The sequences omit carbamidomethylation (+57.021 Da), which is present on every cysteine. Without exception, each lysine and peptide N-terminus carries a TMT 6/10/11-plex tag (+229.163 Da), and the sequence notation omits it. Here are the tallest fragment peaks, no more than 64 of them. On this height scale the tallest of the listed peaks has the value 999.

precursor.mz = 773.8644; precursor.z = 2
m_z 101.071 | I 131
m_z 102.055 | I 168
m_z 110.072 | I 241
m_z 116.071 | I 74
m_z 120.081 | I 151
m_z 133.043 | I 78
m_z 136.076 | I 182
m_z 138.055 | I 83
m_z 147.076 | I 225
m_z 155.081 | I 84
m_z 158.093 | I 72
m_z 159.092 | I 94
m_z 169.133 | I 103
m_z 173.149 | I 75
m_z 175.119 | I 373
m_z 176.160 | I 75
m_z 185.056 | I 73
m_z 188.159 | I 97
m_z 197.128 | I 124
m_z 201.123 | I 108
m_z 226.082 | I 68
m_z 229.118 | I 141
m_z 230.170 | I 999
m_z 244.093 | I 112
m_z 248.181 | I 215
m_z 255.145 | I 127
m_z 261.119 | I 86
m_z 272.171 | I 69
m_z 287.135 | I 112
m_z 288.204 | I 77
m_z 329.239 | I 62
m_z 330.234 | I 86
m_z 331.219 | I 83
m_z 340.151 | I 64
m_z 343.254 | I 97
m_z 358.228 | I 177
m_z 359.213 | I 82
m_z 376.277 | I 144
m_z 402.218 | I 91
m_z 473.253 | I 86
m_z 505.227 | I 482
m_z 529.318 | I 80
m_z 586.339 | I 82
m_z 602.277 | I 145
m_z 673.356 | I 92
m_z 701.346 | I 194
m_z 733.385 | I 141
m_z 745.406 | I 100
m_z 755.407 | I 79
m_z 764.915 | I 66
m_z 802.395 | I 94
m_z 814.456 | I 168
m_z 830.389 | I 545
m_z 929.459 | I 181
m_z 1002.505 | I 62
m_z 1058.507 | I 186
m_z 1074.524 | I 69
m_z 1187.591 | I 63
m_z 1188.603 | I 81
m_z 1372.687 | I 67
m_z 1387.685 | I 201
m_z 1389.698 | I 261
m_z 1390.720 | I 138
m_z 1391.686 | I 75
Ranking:
1) CDPVEVELDNQ (prob. 0.99)
PTMs: only the fixed ones
Precursor mass error: -2.7 ppm
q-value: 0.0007
Residues whose order the peaks leave open: C1-D2, L8-D9
Fragment matches: tag ion = 230.170 | b5 = 830.389 | b2 = 505.227 | y1 = 147.076 | b4 = 701.346 | b7 = 1058.507 | b6 = 929.459 | imm. E = 102.055 | b3 = 602.277 | imm. Q = 101.071 | y2-17 = 244.093 | a5 = 802.395 | a4 = 673.356 | y2 = 261.119 | imm. C(cam) = 133.043

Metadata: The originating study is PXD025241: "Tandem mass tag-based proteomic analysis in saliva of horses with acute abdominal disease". The biological source of the sample is Equus caballus. Conditions of this sample: material: saliva; mixed conditions: acute abdominal disease and healthy horses with pooled internal standard. Protease for the digest: trypsin. MS instrument: Q Exactive Plus.